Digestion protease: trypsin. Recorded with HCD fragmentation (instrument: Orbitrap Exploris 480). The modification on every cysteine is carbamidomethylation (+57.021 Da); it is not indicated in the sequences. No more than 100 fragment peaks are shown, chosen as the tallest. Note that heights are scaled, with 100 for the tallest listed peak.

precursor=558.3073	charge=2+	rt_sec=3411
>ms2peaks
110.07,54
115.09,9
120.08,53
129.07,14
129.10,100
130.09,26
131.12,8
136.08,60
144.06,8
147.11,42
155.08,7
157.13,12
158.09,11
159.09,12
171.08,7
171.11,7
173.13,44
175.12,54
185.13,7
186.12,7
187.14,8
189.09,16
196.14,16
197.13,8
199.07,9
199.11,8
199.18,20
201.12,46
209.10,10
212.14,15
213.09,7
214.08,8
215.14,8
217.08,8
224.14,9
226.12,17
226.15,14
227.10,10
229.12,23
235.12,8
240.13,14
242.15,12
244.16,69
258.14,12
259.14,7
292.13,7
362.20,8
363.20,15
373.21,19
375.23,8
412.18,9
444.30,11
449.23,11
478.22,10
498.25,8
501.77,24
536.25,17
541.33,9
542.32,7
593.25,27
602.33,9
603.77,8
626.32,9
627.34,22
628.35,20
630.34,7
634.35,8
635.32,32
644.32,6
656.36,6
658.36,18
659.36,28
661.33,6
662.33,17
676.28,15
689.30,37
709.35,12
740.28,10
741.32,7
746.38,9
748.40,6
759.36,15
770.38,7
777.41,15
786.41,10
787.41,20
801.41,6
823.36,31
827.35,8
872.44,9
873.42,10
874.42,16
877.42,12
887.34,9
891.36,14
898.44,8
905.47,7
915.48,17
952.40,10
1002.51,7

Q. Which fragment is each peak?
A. 129.10 y1-H2O | 244.16 y2 | 120.08 Imm-F | 147.11 y1 | 130.09 y1-NH3 | 501.77 y8^2 | 373.21 y3 | 363.20 b6-H2O^2 | 777.41 y6 | 226.15 y2-H2O | 872.44 b7 | 630.34 y5 | 905.47 y7 | 1002.51 y8

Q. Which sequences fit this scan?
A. LPQFKEEPK (near certain)

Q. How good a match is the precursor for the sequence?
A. With a calculated m/z of 558.3084, the error comes to -2.0 ppm.

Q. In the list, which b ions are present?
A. b7.

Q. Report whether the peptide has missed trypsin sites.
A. 1 missed: after K5.

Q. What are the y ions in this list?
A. y1, y2, y3, y5, y6, y7 and y8.